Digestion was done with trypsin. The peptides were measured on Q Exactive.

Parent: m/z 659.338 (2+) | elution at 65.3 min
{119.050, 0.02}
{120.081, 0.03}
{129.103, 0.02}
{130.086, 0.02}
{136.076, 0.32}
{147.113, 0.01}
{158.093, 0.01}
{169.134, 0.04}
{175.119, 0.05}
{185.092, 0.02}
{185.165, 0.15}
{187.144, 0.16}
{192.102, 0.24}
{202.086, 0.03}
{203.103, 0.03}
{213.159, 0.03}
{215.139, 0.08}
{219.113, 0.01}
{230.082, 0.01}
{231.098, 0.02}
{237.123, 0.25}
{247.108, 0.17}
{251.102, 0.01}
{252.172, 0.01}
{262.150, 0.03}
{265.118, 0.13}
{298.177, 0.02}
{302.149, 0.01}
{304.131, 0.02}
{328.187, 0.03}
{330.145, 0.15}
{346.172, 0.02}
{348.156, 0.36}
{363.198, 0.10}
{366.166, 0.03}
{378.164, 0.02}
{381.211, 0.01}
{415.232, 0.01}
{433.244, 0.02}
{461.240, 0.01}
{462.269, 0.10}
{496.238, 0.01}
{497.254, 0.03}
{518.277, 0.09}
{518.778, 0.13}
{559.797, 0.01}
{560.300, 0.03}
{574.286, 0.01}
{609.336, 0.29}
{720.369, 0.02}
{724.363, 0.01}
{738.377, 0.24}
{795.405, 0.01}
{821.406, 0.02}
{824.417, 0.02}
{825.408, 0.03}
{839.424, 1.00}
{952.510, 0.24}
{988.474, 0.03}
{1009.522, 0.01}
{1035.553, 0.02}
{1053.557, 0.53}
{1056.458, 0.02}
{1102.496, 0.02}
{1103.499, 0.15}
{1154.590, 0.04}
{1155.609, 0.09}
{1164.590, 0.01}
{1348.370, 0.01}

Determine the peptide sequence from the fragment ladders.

Since the precursor at m/z 659.338 has charge 2+, its neutral mass is 1316.661 Da.

From a start of water plus a proton (19.018), the y ions read from the C-terminal end:
y1 175.119: +156.101 = R
y2 262.150: +87.031 = S
y3 363.198: +101.048 = T
y4 462.269: +99.071 = V
y5 609.336: +147.067 = F
y6 738.377: +129.041 = E
y7 839.424: +101.047 = T
y8 952.510: +113.086 = L/I
y9 1053.557: +101.047 = T
Remaining mass between the last y ion and MH+: 264.11 = a gap consistent with T + Y

b ladder, read from the N-terminal end, beginning with a proton (1.007):
b2 265.118: +264.111 = a gap consistent with T + Y
b3 366.166: +101.048 = T

The steps fix [264.111]TLTEFVTSR, where a mass stands for residues that they leave open. L stands for leucine or isoleucine, which have the same mass.

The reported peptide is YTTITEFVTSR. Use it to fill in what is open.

264.111 = YT (calculated 264.111)
Calculated mass 1316.661 Da; observed 1316.661 Da.

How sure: 99%
Peak labels:
- imm F, 120.081
- imm Y, 136.076
- y1-NH3, 158.093
- y1, 175.119
- int. TT-H2O, 185.092
- int. TI-CO, 187.144
- int. TT, 203.103
- int. TI, 215.139
- int. TE, 231.098
- a2, 237.123
- b2-H2O, 247.108
- y2, 262.150
- b2, 265.118
- y3-NH3, 346.172
- b3-H2O, 348.156
- y3, 363.198
- b3, 366.166
- int. TEF, 378.164
- b4-H2O, 461.240
- y4, 462.269
- y9-H2O++, 518.277
- y5, 609.336
- y6-H2O, 720.369
- y6, 738.377
- y7, 839.424
- y8, 952.510
- y9-H2O, 1035.553
- y9, 1053.557